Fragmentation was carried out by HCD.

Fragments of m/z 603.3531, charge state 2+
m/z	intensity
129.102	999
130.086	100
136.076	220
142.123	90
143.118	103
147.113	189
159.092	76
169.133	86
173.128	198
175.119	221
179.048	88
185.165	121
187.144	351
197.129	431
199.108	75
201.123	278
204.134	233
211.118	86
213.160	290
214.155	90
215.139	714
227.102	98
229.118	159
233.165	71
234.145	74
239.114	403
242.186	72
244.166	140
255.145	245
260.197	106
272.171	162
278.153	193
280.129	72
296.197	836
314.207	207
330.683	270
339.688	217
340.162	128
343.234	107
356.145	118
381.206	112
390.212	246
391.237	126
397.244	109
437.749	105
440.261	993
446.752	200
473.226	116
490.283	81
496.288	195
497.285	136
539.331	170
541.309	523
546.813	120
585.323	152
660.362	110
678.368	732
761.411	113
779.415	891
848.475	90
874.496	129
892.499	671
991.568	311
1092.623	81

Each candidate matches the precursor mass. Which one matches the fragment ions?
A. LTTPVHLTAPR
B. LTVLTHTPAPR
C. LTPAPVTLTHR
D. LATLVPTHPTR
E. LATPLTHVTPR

B
The b and y ion matches total 8 for A, 16 for B, 6 for C, 3 for D and 4 for E.

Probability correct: 99%
Peak assignments: 440.261 y4, 779.415 y7, 296.197 b3-H2O, 678.368 y6, 215.139 b2, 892.499 y8, 541.309 y5, 197.129 b2-H2O, 239.114 TH internal, 187.144 a2, 991.568 y9, 213.160 VL internal, 201.123 TV internal, 330.683 y6-H2O++, 390.212 y7++, 255.145 y2-NH3, 175.119 y1, 339.688 y6++, 314.207 b3, 446.752 y8++, 173.128 TV-CO internal, 496.288 y9++, 272.171 y2, 874.496 y8-H2O, 340.162 THT internal, 185.165 VL-CO internal, 546.813 y10++, 761.411 y7-H2O, 381.206 y7-H2O++, 660.362 y6-H2O, 437.749 y8-H2O++, 211.118 TH-CO internal, 1092.623 y10, 199.108 TP internal